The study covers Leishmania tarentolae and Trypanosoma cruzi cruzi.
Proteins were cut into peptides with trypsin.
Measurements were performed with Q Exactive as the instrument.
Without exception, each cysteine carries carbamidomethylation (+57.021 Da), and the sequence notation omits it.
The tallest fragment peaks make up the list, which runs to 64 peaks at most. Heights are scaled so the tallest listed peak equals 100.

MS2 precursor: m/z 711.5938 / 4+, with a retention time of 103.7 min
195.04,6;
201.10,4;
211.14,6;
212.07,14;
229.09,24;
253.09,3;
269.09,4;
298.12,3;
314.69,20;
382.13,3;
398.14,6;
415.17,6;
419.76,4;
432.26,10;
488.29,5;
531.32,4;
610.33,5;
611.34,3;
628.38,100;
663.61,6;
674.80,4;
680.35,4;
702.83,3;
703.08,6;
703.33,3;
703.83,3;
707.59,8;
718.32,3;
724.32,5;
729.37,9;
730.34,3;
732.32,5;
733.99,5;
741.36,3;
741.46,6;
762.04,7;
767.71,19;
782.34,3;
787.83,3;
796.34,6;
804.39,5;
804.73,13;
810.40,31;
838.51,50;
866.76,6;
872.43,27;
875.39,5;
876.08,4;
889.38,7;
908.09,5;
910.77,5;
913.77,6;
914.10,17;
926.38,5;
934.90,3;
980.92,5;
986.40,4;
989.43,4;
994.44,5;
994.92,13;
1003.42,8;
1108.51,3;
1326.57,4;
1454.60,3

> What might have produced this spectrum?
NNWQDFSGRKEFDEDHPLPVVASR
Confidence: 0.99

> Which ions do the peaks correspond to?
201.10 -> a(2), 211.14 -> internal PL, 212.07 -> b(2)-17, 229.09 -> b(2), 253.09 -> internal DH, 314.69 -> y(6)^2+, 382.13 -> internal EDH, 398.14 -> b(3)-17, 415.17 -> b(3), 419.76 -> y(8)^2+, 432.26 -> y(4), 488.29 -> y(9)^2+, 531.32 -> y(5), 610.33 -> y(11)^2+, 628.38 -> y(6), 680.35 -> y(18)^3+, 729.37 -> y(19)^3+, 741.46 -> y(7), 767.71 -> y(20)^3+, 810.40 -> y(21)^3+, 838.51 -> y(8), 872.43 -> y(22)^3+, 926.38 -> b(15)-17^2+, 934.90 -> b(15)^2+, 994.92 -> b(16)-17^2+, 1003.42 -> b(16)^2+

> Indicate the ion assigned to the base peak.
Assignment for m/z 628.38: y(6), i.e. the last 6 residues (PVVASR), charge 1+.

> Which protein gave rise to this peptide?
Large ribosomal subunit protein uL15/eL18 domain-containing protein (ECC02_000732, A0A7J6YHD7, Trypanosoma cruzi), residues 46 to 69; it is shared, with other genes numbering 2.